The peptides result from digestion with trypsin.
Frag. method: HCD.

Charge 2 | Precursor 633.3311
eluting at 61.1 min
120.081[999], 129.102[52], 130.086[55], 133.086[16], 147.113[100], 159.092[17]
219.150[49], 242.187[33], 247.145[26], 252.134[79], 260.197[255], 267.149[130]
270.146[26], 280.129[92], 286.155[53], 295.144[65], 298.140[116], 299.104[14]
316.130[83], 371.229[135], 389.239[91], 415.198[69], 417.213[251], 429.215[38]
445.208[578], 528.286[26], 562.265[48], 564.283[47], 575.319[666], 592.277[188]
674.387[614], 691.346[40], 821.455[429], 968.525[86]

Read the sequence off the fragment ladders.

A neutral mass of 1264.648 Da follows from the precursor at m/z 633.3311 with charge 2+.

The y ladder begins at 19.018 (water plus a proton) and is read from the C-terminus:
y1 147.113: +128.095 = K
y2 260.197: +113.084 = L/I
y3 389.239: +129.042 = E
y4 575.319: +186.080 = W
y5 674.387: +99.068 = V
y6 821.455: +147.068 = F
y7 968.525: +147.070 = F
Last y ion to whole peptide (MH+): 297.13 = a gap that this step does not resolve

In the b series, reading runs from the N-terminus and begins at a proton (1.007):
b? 298.140: +297.133 = a gap that this step does not resolve
b? 445.208: +147.068 = F
b? 592.277: +147.069 = F
b? 691.346: +99.069 = V

From these steps alone: [297.133]FFVWELK. Read L as L or I.

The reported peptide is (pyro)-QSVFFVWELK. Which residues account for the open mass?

- (pyro)-QSV: calculated 297.132, observed 297.133
Calculated mass 1264.649 Da; observed 1264.648 Da.

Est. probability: 0.99
What each peak is: 120.081 imm(F), 129.102 y1-18, 130.086 y1-17, 147.113 y1, 159.092 imm(W), 219.150 int(VF-28), 242.187 y2-18, 247.145 int(VF), 260.197 y2, 267.149 int(FF-28), 270.146 a3, 280.129 b3-18, 286.155 int(VW), 295.144 int(FF), 298.140 b3, 316.130 int(WE), 371.229 y3-18, 389.239 y3, 415.198 int(VWE), 417.213 a4, 429.215 int(WEL), 445.208 b4, 528.286 int(VWEL), 562.265 int(FVWE), 564.283 a5, 575.319 y4, 592.277 b5, 674.387 y5, 691.346 b6, 821.455 y6, 968.525 y7